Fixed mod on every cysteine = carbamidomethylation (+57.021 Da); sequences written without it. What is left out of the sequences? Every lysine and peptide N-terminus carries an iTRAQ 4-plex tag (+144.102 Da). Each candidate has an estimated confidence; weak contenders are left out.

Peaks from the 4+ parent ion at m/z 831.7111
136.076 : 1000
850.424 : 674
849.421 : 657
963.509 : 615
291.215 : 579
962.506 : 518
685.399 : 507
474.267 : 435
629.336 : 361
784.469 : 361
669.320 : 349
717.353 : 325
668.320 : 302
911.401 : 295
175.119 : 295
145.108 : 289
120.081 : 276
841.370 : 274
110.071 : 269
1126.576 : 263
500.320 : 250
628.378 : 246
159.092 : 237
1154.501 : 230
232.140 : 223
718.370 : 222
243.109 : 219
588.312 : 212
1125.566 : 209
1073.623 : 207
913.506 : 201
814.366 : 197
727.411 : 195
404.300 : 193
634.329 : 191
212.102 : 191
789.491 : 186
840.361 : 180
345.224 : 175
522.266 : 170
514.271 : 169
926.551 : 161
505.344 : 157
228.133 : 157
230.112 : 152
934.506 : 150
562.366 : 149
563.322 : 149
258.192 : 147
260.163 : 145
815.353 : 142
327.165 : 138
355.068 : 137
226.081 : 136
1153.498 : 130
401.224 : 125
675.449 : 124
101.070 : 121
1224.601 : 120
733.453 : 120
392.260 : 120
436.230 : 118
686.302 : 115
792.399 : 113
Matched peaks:
m/z 291.22: y_1
m/z 685.40: b_5
m/z 784.47: b_6
m/z 145.11: intact tag
m/z 120.08: imm F
m/z 110.07: imm H
m/z 500.32: b_3
m/z 628.38: b_4
m/z 1073.62: y_8
m/z 913.51: b_7
m/z 404.30: y_2
m/z 212.10: GTA-H2O internal
m/z 789.49: y_6
m/z 926.55: y_7
m/z 505.34: y_3
m/z 230.11: GTA internal
m/z 562.37: y_4
m/z 258.19: b_1
m/z 327.17: PTQ internal
m/z 675.45: y_5
m/z 101.07: imm Q
Best candidate: LLEQGVETQNPTQVGTALQVFHNLGTLK [99%]
Modifications: only the fixed ones | Calculated monoisotopic mass: 3322.8129 Da | Precursor error: +0.7 ppm | Cleavages seen: 14 of 27 | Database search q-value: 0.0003 | From protein: Conserved oligomeric Golgi complex subunit 5 (Cog5, Q8C0L8) | Residues: 215-242 | Neutral mass: 3322.815 Da

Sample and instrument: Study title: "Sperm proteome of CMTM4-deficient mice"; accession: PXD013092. Sampled organism(s): Mus musculus. The sample: material: sperm; itraq mix: Cmtm4 knockout and wild type. Digestion enzyme: trypsin. The mass spectrometer was Q Exactive.